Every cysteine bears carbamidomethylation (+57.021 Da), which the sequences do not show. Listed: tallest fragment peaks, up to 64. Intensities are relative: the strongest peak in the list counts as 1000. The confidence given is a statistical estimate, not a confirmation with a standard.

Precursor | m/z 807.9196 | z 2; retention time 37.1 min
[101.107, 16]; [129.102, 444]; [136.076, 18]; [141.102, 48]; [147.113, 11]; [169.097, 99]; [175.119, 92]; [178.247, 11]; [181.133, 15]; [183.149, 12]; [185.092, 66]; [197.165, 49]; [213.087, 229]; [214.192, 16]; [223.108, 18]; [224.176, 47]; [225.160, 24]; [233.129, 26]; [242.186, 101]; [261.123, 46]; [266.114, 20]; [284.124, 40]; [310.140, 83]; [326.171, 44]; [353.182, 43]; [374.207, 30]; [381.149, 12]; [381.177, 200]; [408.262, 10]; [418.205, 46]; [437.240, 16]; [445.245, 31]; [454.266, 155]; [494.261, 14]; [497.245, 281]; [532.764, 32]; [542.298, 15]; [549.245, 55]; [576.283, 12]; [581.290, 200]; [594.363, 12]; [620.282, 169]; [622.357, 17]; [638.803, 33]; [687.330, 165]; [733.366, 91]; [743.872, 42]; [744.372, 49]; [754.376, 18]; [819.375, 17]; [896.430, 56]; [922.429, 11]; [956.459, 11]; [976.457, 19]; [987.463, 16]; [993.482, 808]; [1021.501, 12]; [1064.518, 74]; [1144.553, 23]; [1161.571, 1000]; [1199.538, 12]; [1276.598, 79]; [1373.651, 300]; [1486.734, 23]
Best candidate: KLPDPAPYIAMGADR (confident)
Mods: none
Molecular formula: C72H115N19O21S
Calculated mass: 1613.8236 Da
Explained intensity: 87%
Observed mass: 1613.825 Da
Residues the ladder does not order: G12-D14
Peak identities: a1 101.11; immonium Y 136.08; int. PA-CO 141.10; int. PA 169.10; y1 175.12; int. PD-CO 185.09; int. PD 213.09; a2 214.19; b2-H2O 224.18; b2-NH3 225.16; int. PY-CO 233.13; b2 242.19; int. PY 261.12; int. DPA 284.12; int. PDP 310.14; int. LPD 326.17; int. PYI 374.21; int. PDPA 381.18; y4 418.21; b4-NH3 437.24; int. APYI 445.25; b4 454.27; y9(2+) 497.25; y10(2+) 532.76; int. PAPYI 542.30; y5 549.25; int. PYIAM 576.28; y11(2+) 581.29; a6 594.36; y6 620.28; b6 622.36; y12(2+) 638.80; y13(2+) 687.33; y7 733.37; y14(2+) 743.87; y14(2+) iso1 744.37; y8 896.43; y9-NH3 976.46; y9 993.48; y10 1064.52; y11-NH3 1144.55; y11 1161.57; y12 1276.60; y13 1373.65; y14 1486.73

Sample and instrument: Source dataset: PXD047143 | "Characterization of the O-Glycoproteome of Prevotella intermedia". Taxon: Prevotella intermedia ATCC 25611 = DSM 20706. Experimental condition: strain: ATCC 25611. The protein sample was treated with trypsin for digestion. Mass spectrometer: Orbitrap Fusion Lumos.